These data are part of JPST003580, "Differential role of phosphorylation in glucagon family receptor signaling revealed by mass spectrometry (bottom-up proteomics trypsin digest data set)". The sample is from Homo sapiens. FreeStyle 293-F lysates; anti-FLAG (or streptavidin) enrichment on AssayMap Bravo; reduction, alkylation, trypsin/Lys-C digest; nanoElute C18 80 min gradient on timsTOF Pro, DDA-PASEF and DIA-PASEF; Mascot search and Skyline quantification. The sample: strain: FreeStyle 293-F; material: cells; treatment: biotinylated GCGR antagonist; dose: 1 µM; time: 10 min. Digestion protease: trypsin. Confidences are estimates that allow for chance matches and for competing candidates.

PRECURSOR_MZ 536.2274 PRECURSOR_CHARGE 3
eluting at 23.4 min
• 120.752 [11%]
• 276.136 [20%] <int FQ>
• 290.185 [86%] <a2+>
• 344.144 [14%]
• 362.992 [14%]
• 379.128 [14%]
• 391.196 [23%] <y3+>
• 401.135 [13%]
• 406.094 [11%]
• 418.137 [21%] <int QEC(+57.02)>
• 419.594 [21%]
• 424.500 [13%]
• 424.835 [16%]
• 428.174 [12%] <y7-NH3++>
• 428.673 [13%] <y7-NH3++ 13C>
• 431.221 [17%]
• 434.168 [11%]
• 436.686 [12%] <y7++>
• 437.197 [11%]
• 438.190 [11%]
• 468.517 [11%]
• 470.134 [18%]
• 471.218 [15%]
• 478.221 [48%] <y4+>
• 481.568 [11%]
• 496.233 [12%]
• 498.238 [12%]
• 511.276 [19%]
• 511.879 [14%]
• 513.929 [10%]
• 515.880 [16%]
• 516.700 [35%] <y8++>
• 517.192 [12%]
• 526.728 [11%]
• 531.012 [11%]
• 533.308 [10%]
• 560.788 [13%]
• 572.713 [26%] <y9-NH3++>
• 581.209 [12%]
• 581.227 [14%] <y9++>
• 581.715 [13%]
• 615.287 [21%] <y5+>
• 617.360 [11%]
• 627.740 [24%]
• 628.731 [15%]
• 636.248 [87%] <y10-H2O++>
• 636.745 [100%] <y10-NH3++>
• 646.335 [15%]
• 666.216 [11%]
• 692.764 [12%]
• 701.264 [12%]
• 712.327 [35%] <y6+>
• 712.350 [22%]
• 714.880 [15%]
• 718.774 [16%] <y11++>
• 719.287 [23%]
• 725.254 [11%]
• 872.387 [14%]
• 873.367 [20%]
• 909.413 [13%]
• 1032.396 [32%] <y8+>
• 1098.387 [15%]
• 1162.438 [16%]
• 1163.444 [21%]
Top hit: (+57.02)-LFQEC(+57.02)C(+57.02)PHSTDR 0.80
Precursor neutral mass: 1605.660 Da